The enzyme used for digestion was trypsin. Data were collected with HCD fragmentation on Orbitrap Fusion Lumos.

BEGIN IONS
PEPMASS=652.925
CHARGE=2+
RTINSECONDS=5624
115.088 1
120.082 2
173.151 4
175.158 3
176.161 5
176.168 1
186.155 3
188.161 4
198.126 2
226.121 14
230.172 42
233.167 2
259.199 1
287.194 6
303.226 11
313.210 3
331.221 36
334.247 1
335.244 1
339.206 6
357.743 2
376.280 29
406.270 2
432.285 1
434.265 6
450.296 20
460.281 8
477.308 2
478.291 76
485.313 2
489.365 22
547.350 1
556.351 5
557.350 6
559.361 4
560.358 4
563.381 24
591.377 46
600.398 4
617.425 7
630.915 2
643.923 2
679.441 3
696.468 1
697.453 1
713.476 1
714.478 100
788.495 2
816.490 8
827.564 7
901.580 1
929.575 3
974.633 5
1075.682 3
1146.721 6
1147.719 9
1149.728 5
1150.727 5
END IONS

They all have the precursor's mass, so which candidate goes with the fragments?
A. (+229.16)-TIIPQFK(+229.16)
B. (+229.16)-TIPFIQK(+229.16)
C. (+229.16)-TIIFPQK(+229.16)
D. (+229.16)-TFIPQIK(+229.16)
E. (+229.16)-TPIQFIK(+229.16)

(+229.16)-TFIPQIK(+229.16), labeled D. Matched b and y ions by option: 4 for A, 5 for B, 4 for C, 12 for D and 6 for E.

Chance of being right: 99%
Annotated peaks:
ion	m/z
imm(F)	120.082
int(PQ-CO)	198.126
int(PQ)	226.121
cleaved tag	230.172
a1	303.226
b1	331.221
int(IPQ)	339.206
y4++	357.743
y1	376.280
a2	450.296
b2-H2O	460.281
b2	478.291
y2	489.365
a3	563.381
b3	591.377
y3-NH3	600.398
y3	617.425
p-H2O++	643.923
y4-H2O	696.468
y4-NH3	697.453
y4	714.478
a5	788.495
b5	816.490
y5	827.564
a6	901.580
b6	929.575
y6	974.633